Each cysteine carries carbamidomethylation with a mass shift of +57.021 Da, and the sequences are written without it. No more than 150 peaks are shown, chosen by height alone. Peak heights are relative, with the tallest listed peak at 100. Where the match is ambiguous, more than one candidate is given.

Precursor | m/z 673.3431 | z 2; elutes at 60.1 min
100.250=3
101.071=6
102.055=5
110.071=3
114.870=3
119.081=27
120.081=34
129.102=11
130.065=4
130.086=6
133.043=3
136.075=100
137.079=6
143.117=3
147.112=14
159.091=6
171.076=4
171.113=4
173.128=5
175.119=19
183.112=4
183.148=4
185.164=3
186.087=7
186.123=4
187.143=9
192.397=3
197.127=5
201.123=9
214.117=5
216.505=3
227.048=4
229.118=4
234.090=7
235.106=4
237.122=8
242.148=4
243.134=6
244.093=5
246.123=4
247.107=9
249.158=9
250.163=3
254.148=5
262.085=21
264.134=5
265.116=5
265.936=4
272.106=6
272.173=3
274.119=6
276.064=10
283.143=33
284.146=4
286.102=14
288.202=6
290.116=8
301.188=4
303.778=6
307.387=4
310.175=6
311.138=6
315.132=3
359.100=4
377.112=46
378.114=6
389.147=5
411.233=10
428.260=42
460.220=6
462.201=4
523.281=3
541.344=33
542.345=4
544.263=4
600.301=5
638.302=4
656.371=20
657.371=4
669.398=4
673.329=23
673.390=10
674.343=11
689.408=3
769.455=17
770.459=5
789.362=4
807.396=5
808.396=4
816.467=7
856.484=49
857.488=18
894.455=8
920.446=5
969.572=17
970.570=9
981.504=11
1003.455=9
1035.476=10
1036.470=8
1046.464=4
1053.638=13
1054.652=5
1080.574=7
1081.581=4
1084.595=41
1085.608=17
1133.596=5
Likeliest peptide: TCDLSLDIPGVR
ID confidence: 0.99
Mods: only the fixed ones | Formula: C56H96N16O20S | Mass error: +0.7 ppm | Matched intensity: 36% | Bonds covered: 8 of 11 | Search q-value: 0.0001 | Protein: Filamin-A-like (LOC116305872, A0A6P8IWE9) | Position in protein: 2076-2087
Labelled peaks: 133.043 imm C(cam), 175.119 y1, 234.090 a2, 254.148 int(PGV), 262.085 b2, 359.100 b3-H2O, 377.112 b3, 378.114 b3 isotope, 389.147 int(CDL), 411.233 y4-NH3, 428.260 y4, 541.344 y5, 542.345 y5 isotope, 656.371 y6, 657.371 y6 isotope, 769.455 y7, 770.459 y7 isotope, 856.484 y8, 857.488 y8 isotope, 969.572 y9, 970.570 y9 isotope, 1084.595 y10

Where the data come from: Sample source (organism): Actinia fragacea. Conditions of this sample: material: nematocysts; extract: SDT buffer protein extract, trypsin digest. Proteolysis was carried out with trypsin. The instrument in this experiment was Q Exactive HF.